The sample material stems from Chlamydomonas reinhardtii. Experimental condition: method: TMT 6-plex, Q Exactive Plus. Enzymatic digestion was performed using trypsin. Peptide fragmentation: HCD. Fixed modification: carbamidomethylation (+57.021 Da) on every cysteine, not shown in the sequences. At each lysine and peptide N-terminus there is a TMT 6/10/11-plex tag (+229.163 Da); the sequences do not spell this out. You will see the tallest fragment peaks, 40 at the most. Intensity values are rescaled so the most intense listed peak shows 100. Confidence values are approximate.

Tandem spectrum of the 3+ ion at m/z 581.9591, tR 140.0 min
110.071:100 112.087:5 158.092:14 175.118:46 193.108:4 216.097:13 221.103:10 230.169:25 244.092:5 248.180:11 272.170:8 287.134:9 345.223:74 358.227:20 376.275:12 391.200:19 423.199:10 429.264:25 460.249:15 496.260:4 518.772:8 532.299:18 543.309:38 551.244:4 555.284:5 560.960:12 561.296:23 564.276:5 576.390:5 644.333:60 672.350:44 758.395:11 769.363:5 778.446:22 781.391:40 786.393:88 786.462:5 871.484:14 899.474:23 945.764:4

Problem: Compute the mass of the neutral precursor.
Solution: Neutral mass = 3 × (m/z − 1.00728) = 1742.855 Da.

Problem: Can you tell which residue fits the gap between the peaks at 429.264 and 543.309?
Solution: The spacing of 114.045 matches asparagine (N), whose residue mass is 114.043.

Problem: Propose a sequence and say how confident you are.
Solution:
1. GAANENIHM(ox)TDGIR	very strong, 99%

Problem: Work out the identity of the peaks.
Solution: {"immonium H": 110.071, "immonium R-NH3": 112.087, "y(1)-NH3": 158.092, "y(1)": 175.118, "int(NE-CO)": 216.097, "tag ion": 230.169, "int(NE)": 244.092, "y(3)": 345.223, "b(2)": 358.227, "y(7)-CH4SO 2+": 391.200, "y(7) 2+": 423.199, "b(3)": 429.264, "y(4)": 460.249, "b(8) 2+": 518.772, "b(4)": 543.309, "y(5)": 561.296, "y(6)-CH4SO": 644.333, "b(5)": 672.350, "a(6)": 758.395, "b(6)-NH3": 769.363, "y(7)-CH4SO": 781.391, "b(6)": 786.393, "a(7)": 871.484, "b(7)": 899.474}

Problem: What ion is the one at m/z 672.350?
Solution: The annotation at m/z 672.350 is b(5), which stands for the first 5 residues (GAANE), charge 1+.

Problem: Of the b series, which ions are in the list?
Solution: b2, b3, b4, b5, b6, b7 and b8.

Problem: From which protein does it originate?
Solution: Uncharacterized protein (CHLRE_01g015850v5, A8HPK6), residues 2 to 15.